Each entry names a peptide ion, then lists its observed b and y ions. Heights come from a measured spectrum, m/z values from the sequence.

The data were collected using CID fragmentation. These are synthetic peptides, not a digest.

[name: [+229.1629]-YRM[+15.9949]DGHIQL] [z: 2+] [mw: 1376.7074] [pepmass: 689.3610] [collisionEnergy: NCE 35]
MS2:
623.81/100% [b8++]
811.40/64% [b4+]
567.32/49% [y5+]
559.78/29% [b7++]
503.24/22% [b6++]
1118.56/10% [b7+]
1005.48/8% [b6+]
373.24/6% [y3+]
549.33/6% [b2+]
260.16/5% [y2+]
682.35/5% [y6+]
406.20/4% [b4++]
510.30/3% [y4+]
829.39/3% [y7+]
868.42/3% [b5+]
985.49/3% [y8+]
393.23/1% [b1+]
//

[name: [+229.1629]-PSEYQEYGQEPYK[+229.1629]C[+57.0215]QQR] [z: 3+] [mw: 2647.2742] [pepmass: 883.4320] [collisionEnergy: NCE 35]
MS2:
604.82/100% [y7++]
843.42/54% [y11++]
963.46/42% [b6+]
1237.59/37% [b16++]
1440.65/28% [b10+]
1053.50/27% [y14++]
1208.64/26% [y7+]
834.42/16% [b5+]
543.30/15% [b3+]
1029.51/13% [b13++]
1126.53/13% [b7+]
1161.54/9% [y16++]
706.36/8% [b4+]
761.89/8% [y10++]
1183.55/8% [b8+]
591.27/7% [y4+]
971.97/7% [y13++]
1311.61/7% [b9+]
733.37/6% [y9++]
1173.56/6% [b15++]
1337.68/6% [y8+]
669.35/5% [y8++]
1109.53/5% [b14++]
414.26/4% [b2+]
1118.02/4% [y15++]
1522.76/4% [y10+]
474.77/3% [y5++]
1111.59/3% [y6+]
431.24/2% [y3+]
907.94/2% [y12++]
948.52/2% [y5+]
303.18/1% [y2+]
556.30/1% [y6++]
1685.83/1% [y11+]
//

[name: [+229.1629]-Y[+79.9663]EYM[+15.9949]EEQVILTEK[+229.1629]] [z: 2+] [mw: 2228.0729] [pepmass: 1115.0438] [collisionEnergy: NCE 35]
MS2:
719.45/100% [y4+]
832.53/74% [y5+]
606.37/57% [y3+]
1510.64/52% [b9+]
1059.66/47% [y7+]
376.28/42% [y1+]
1397.55/40% [b8+]
1041.38/35% [b5+]
931.60/34% [y6+]
505.32/30% [y2+]
1188.70/30% [y8+]
1170.43/29% [b6+]
602.24/28% [b2+]
1623.72/26% [b10+]
1317.75/25% [y9+]
765.31/24% [b3+]
1298.48/19% [b7+]
473.20/17% [b1+]
912.34/15% [b4+]
1627.85/11% [y11+]
1464.78/10% [y10+]
1853.81/10% [b12+]
814.43/9% [y11++]
659.38/7% [y9++]
1756.89/7% [y12+]
732.89/2% [y10++]
878.95/2% [y12++]
530.33/1% [y7++]
594.86/1% [y8++]
1724.77/1% [b11+]
//

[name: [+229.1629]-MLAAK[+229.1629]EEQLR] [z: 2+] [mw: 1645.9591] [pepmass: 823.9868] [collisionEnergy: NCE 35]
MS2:
545.33/100% [b3+]
1102.67/98% [b6+]
1173.68/62% [y8+]
1286.76/51% [y9+]
680.39/49% [b8++]
736.93/49% [b9++]
1472.85/47% [b9+]
1231.71/46% [b7+]
361.21/44% [b1+]
474.29/41% [b2+]
416.26/38% [y3+]
643.89/38% [y9++]
616.37/30% [b4+]
1031.60/28% [y6+]
551.82/23% [y7++]
674.35/21% [y5+]
973.63/17% [b5+]
1359.77/17% [b8+]
587.34/15% [y8++]
487.32/5% [b5++]
288.20/4% [y2+]
516.31/4% [y6++]
//

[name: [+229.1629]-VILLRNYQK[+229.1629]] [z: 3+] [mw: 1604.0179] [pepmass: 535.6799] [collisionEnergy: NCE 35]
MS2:
638.90/100% [y8++]
376.28/88% [y1+]
555.41/74% [b3+]
412.80/72% [b5++]
504.33/67% [y2+]
668.49/54% [b4+]
781.44/50% [y4+]
667.40/43% [y3+]
329.24/41% [b1+]
442.32/41% [b2+]
469.82/33% [b6++]
582.36/32% [y7++]
615.38/20% [b8++]
525.82/13% [y6++]
551.35/12% [b7++]
188.64/7% [y1++]
334.20/4% [y3++]
391.22/4% [y4++]
824.59/2% [b5+]
1101.70/2% [b7+]
1229.76/2% [b8+]
938.63/1% [b6+]
//

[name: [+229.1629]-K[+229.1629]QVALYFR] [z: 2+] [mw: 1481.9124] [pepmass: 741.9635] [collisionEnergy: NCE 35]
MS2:
581.37/100% [b6++]
499.84/75% [b5++]
654.91/63% [b7++]
1308.81/40% [b7+]
443.30/37% [b4++]
896.50/32% [y7+]
1161.74/30% [b6+]
587.43/29% [b1+]
998.68/29% [b5+]
885.59/22% [b4+]
669.37/18% [y5+]
814.56/18% [b3+]
715.49/15% [b2+]
485.25/11% [y3+]
598.33/10% [y4+]
768.44/9% [y6+]
322.19/5% [y2+]
//

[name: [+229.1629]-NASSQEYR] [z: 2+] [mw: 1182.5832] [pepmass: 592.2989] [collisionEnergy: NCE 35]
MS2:
846.42/100% [b6+]
338.18/73% [y2+]
502.28/13% [b3+]
717.37/13% [b5+]
840.38/13% [y7+]
1009.48/13% [b7+]
769.35/10% [y6+]
344.21/7% [b1+]
415.25/7% [b2+]
682.32/7% [y5+]
175.12/3% [y1+]
//

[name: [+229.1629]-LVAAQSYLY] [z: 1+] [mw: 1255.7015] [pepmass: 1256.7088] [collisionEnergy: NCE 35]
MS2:
1075.63/100% [b8+]
962.55/48% [b7+]
712.46/29% [b5+]
799.49/27% [b6+]
584.40/15% [b4+]
513.36/14% [b3+]
442.32/10% [b2+]
//

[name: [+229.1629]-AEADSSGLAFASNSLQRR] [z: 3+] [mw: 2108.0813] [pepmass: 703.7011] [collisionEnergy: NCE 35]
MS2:
747.39/100% [y14++]
616.31/44% [b4+]
847.40/33% [b7+]
967.99/32% [b17++]
840.43/20% [y16++]
1031.52/15% [b9+]
430.25/9% [b2+]
960.48/9% [b8+]
904.95/8% [y17++]
230.14/7% [y3++]
804.91/7% [y15++]
301.21/6% [b1+]
501.29/5% [b3+]
575.31/5% [y10++]
660.36/5% [y12++]
430.74/4% [y7++]
931.51/4% [y8+]
539.79/3% [y9++]
631.85/3% [y11++]
659.39/3% [y5+]
790.38/3% [b6+]
860.47/3% [y7+]
1178.59/3% [b10+]
1249.63/3% [b11+]
330.20/2% [y5++]
459.28/2% [y3+]
466.26/2% [y8++]
572.36/2% [y4+]
773.44/2% [y6+]
387.22/1% [y6++]
1078.58/1% [y9+]
//

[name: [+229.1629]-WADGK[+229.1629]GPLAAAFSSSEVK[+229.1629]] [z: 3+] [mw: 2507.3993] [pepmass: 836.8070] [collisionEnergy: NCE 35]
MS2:
954.05/100% [y15++]
602.31/62% [b3+]
748.93/55% [b11++]
865.48/43% [y6+]
713.42/41% [b10++]
677.90/33% [b9++]
642.38/28% [b8++]
1012.55/27% [y7+]
1017.54/27% [b16++]
822.47/22% [b12++]
1083.59/21% [y8+]
778.45/20% [y5+]
1067.07/20% [b17++]
1047.09/18% [y17++]
475.34/17% [y2+]
376.28/16% [y1+]
1154.63/16% [y9+]
691.42/15% [y4+]
953.02/12% [b15++]
1011.57/11% [y16++]
1225.66/10% [y10+]
604.39/9% [y3+]
909.50/9% [b14++]
537.31/8% [b6++]
416.25/7% [b1+]
487.29/5% [b2+]
508.80/5% [b5++]
1492.82/5% [y13+]
1016.59/4% [b5+]
585.84/3% [b7++]
1073.61/3% [b6+]
1435.80/3% [y12+]
659.34/2% [b4+]
925.54/2% [y14++]
1354.79/2% [b9+]
1283.75/1% [b8+]
1425.83/1% [b10+]
1496.86/1% [b11+]
//

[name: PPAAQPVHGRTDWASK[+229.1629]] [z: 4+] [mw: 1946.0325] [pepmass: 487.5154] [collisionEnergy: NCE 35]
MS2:
463.31/100% [y2+]
643.84/79% [y9++]
409.88/65% [b12+++]
465.25/28% [b5+]
617.33/28% [y15+++]
429.56/27% [y9+++]
575.31/22% [y8++]
584.98/21% [y14+++]
741.90/21% [y11++]
471.91/20% [b13+++]
720.42/18% [y4+]
742.87/12% [b14++]
561.30/11% [y13+++]
495.58/10% [b14+++]
707.35/10% [b13++]
376.28/9% [y1+]
462.59/7% [y10+++]
468.75/7% [y6++]
534.34/7% [y3+]
661.37/6% [b7+]
399.72/5% [b8++]
524.60/5% [b15+++]
614.32/5% [b12++]
537.62/4% [y12+++]
562.30/4% [b6+]
364.87/3% [y7+++]
418.23/3% [y5++]
428.23/3% [b9++]
232.16/2% [y2++]
337.19/2% [b4+]
371.54/2% [b11+++]
506.28/2% [b10++]
556.80/2% [b11++]
693.38/2% [y10++]
805.93/2% [y12++]
841.45/2% [y13++]
267.68/1% [y3++]
360.72/1% [y4++]
383.88/1% [y8+++]
835.45/1% [y5+]
//

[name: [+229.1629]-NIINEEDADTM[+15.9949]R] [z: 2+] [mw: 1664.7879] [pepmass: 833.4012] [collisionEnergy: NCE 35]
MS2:
1057.54/100% [b7+]
1243.60/85% [b9+]
609.27/53% [y5+]
423.20/37% [y3+]
457.30/24% [b2+]
570.38/23% [b3+]
813.47/17% [b5+]
942.51/17% [b6+]
1209.51/16% [y10+]
344.21/15% [b1+]
1096.42/12% [y9+]
684.42/9% [b4+]
853.34/8% [y7+]
1128.57/8% [b8+]
724.29/7% [y6+]
1344.65/6% [b10+]
1322.59/5% [y11+]
1491.68/5% [b11+]
982.38/4% [y8+]
322.15/3% [y2+]
538.23/2% [y4+]
661.80/2% [y11++]
//

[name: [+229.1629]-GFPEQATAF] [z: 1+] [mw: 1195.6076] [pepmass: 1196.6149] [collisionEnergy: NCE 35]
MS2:
1031.54/100% [b8+]
960.50/78% [b7+]
859.45/69% [b6+]
788.41/66% [b5+]
660.36/39% [b4+]
434.26/30% [b2+]
763.36/16% [y7+]
910.43/7% [y8+]
531.31/2% [b3+]
//